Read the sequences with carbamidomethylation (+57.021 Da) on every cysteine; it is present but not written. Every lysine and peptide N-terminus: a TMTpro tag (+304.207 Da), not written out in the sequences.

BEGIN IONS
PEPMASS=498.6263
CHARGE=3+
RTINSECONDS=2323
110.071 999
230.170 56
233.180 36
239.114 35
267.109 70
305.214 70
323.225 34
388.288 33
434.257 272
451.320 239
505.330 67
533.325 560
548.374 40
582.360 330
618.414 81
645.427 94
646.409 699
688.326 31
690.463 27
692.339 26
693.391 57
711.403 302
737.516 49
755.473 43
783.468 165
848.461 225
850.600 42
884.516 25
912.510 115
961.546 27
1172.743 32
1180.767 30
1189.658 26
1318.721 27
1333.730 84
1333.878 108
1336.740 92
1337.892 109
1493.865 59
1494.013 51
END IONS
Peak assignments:
y1: 451.32
y2: 582.36
y3: 711.40
y4: 848.46
y5: 961.55
b1: 434.26
b2: 533.33
b3: 646.41
b4: 783.47
b5: 912.51
y3-H2O: 693.39
a2: 505.33
a3: 618.41
a4: 755.47
a5: 884.52
precursor: 1493.87
HE-CO internal: 239.11
HE internal: 267.11
H immonium: 110.07
whole tag: 305.21
Top hit: EVIHEMK
Conf.: 0.99
PTMs: only the fixed ones
Formula: C54[13C]14H114N12[15N]4O18S
Error: +0.1 ppm
Intensity explained: 81%
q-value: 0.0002

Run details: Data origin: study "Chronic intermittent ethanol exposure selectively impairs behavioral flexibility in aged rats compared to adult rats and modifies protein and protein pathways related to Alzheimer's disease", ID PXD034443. This one is from Rattus norvegicus. The peptides result from digestion with trypsin. The mass spectrometer was Q Exactive HF.